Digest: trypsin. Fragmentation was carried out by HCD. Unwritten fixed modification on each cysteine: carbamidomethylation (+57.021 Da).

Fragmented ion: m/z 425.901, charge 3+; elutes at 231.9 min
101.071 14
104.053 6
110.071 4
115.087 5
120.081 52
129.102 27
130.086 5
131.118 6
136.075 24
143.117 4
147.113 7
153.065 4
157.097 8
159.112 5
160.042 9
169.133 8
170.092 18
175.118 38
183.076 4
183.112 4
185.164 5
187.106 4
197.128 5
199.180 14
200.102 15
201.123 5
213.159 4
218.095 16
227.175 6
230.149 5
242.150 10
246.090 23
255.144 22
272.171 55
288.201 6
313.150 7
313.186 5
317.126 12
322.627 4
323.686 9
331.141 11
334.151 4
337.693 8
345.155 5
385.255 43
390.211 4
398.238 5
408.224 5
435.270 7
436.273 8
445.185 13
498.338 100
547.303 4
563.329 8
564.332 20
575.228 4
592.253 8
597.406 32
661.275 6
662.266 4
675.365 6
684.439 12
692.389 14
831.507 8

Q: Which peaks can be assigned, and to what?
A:
- imm. Q, 101.071
- imm. M, 104.053
- imm. F, 120.081
- internal SV-28, 159.112
- y1, 175.118
- internal VL-28, 185.164
- internal SV, 187.106
- internal LL-28, 199.180
- internal AQ, 200.102
- internal VL, 213.159
- a2, 218.095
- internal LL, 227.175
- b2, 246.090
- y2-17, 255.144
- y2, 272.171
- b3, 317.126
- internal MAQ, 331.141
- y3, 385.255
- b4, 445.185
- y4, 498.338
- b5-17, 575.228
- b5, 592.253
- y5, 597.406
- b6-18, 661.275
- y6, 684.439
- y7, 831.507

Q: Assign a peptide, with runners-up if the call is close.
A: NMAQFSVLLPR
Estimated probability: 99%